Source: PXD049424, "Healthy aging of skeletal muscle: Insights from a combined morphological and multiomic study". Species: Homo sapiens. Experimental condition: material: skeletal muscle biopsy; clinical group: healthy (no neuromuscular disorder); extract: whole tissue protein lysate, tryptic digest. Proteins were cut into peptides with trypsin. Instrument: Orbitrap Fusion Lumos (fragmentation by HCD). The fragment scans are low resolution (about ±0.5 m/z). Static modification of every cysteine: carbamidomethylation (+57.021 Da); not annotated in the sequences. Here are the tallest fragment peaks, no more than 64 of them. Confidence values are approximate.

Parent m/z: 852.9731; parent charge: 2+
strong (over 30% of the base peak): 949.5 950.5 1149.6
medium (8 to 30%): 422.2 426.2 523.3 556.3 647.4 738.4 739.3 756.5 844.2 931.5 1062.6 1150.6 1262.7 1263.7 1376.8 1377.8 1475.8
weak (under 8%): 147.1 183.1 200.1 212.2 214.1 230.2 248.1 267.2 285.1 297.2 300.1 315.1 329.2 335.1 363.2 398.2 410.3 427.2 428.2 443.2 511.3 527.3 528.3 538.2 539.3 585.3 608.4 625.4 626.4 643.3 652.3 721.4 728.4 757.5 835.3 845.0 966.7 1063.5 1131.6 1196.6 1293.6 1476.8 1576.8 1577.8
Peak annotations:
m/z 147.1: y(1)
m/z 248.1: y(2)
m/z 335.1: y(3)
m/z 422.2: y(4)
m/z 523.3: y(5)
m/z 652.3: y(6)
m/z 739.3: y(7)
m/z 949.5: y(9)
m/z 1062.6: y(10)
m/z 1149.6: y(11)
m/z 1262.7: y(12)
m/z 1376.8: y(13)
m/z 1475.8: y(14)
m/z 1576.8: y(15)
m/z 329.2: b(3)
m/z 443.2: b(4)
m/z 556.3: b(5)
m/z 643.3: b(6)
m/z 756.5: b(7)
m/z 966.7: b(9)
m/z 527.3: b(10) 2+
m/z 721.4: y(7)-H2O
m/z 931.5: y(9)-H2O
m/z 1131.6: y(11)-H2O
m/z 212.2: b(2)-H2O
m/z 426.2: b(4)-NH3
m/z 538.2: b(5)-H2O
m/z 539.3: b(5)-NH3
m/z 625.4: b(6)-H2O
m/z 738.4: b(7)-H2O
m/z 528.3: a(5)
m/z 728.4: a(7)
m/z 844.2: p-H2O 2+
m/z 757.5: b(7) M+1
m/z 950.5: y(9) M+1
m/z 1063.5: y(10) M+1
m/z 1150.6: y(11) M+1
m/z 1263.7: y(12) M+1
m/z 1377.8: y(13) M+1
m/z 1476.8: y(14) M+1
m/z 1577.8: y(15) M+1
Call: KTVNLSIPLSETSSTK [99%]
Mods: none
Share of listed intensity explained: 82%
Bond coverage: 14 of 15
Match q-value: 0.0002
Species: Homo sapiens
Neutral mass: 1703.932 Da
Order taken from the database: P8-L9